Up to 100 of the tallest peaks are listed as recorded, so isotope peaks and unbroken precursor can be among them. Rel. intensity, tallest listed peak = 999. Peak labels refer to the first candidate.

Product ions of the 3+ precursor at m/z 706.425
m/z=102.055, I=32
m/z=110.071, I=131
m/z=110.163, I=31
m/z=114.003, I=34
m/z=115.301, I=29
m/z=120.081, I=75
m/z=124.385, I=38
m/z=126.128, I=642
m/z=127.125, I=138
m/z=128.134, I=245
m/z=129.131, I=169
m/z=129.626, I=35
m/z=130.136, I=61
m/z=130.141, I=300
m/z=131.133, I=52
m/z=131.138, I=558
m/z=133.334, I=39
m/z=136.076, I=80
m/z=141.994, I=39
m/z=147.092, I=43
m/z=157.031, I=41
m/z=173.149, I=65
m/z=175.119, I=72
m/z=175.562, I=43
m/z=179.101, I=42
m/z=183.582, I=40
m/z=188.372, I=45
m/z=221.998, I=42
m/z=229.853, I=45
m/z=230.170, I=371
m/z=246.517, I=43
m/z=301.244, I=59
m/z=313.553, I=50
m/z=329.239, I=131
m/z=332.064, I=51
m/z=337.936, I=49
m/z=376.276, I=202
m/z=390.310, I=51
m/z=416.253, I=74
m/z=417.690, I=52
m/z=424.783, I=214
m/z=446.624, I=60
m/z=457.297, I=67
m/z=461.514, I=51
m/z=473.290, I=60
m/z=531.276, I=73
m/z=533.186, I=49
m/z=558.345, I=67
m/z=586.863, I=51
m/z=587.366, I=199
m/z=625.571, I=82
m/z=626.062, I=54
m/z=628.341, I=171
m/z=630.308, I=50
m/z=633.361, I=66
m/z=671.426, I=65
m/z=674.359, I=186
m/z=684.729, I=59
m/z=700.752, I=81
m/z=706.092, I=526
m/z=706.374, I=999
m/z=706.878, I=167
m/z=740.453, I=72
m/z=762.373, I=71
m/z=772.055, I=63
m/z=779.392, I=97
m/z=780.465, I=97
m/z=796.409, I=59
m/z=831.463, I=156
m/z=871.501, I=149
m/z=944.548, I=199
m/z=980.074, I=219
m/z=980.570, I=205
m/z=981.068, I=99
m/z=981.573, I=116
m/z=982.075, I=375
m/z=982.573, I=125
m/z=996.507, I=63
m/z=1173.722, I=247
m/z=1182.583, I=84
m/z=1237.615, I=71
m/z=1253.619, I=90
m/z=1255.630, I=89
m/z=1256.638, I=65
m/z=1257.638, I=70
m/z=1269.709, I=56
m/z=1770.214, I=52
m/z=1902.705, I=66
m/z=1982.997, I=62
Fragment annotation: 376.276 [y1 +K[TMT6plex]]; 424.783 [y3 2+ +K[TMT6plex]D]; 1173.722 [y6 +PLD]; 587.366 [y6 2+]; 780.465 [y9 2+ +LC[Carbamidomethyl]L]; 329.239 [b1 +[TMT6plex]-V]; 457.297 [b2 +Q]; 558.345 [b3 +T]; 671.426 [b4 +L]; 831.463 [b5 +C[Carbamidomethyl]]; 944.548 [b6 +L]; 1269.709 [b9 +PLD]; 871.501 [b11 2+ +K[TMT6plex]D]; 473.290 [y2-H2O]; 301.244 [a1]; 700.752 [prec-NH3 3+]; 230.170 [tag ion]; 126.128 [reporter]; 127.125 [reporter]; 128.134 [reporter]; 129.131 [reporter]; 130.136 [reporter]; 130.141 [reporter]; 131.133 [reporter]; 131.138 [reporter]
Shortlist: {"[TMT6plex]-VQTLC[Carbamidomethyl]LPLDK[TMT6plex]DK[TMT6plex]": "99%"}
Modified residues: a TMT 6/10/11-plex tag on the N-terminus, carbamidomethylation on C5, a TMT 6/10/11-plex tag on K10 and a TMT 6/10/11-plex tag on K12; Elemental formula: C86[13C]12H168N19[15N]3O26S; Calculated mass: 2116.2534 Da; Share of listed intensity explained: 42%; Cleavages seen: 8 of 11; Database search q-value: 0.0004; Protein: Plasmalemma vesicle associated protein (PLVAP, A0ABI8A7S7); Residues: 220-231; Measured neutral mass: 2116.253 Da

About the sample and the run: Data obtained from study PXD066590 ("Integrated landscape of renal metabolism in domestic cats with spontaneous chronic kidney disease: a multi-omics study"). The analysed material came from Felis catus. Recorded for this sample: material: kidney medulla. enzyme=trypsin. Instrument used: Orbitrap Fusion Lumos.